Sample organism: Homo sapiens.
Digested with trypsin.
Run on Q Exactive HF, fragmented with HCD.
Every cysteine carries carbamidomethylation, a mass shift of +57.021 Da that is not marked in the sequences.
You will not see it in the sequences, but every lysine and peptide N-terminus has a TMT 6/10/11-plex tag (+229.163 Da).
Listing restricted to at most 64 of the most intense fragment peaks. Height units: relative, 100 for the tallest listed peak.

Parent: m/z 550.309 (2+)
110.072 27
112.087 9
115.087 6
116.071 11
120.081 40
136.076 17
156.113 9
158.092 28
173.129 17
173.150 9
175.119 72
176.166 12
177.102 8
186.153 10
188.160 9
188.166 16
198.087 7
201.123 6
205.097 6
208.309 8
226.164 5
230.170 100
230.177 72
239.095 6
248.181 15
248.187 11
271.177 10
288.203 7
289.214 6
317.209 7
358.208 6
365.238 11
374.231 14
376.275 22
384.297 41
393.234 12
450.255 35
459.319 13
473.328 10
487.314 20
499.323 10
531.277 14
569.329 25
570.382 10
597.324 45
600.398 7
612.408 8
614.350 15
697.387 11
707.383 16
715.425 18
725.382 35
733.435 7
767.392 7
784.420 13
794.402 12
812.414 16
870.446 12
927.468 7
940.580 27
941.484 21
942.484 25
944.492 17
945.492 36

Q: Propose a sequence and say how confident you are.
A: YGFQSLR
Assignment confidence: 0.99
Next best: -

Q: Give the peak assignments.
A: R-NH3 immonium at 112.087 | F immonium at 120.081 | Y immonium at 136.076 | y1-NH3 at 158.092 | y1 at 175.119 | cleaved tag at 230.170 | y2-NH3 at 271.177 | y2 at 288.203 | y3-NH3 at 358.208 | a1 at 365.238 | b1 at 393.234 | b2 at 450.255 | a3 at 569.329 | b3 at 597.324 | a4 at 697.387 | y6 at 707.383 | b4 at 725.382 | a5 at 784.420 | b5-H2O at 794.402 | b5 at 812.414

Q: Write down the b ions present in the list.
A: b1, b2, b3, b4 and b5.

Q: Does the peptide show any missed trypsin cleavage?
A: Missed cleavages: none.

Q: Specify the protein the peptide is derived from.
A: Prenylcysteine oxidase 1 (PCYOX1, Q9UHG3), residues 145 to 151.

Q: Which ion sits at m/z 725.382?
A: The peak at m/z 725.382 is assigned to b4, which represents the first 4 residues (YGFQ), charge 1+.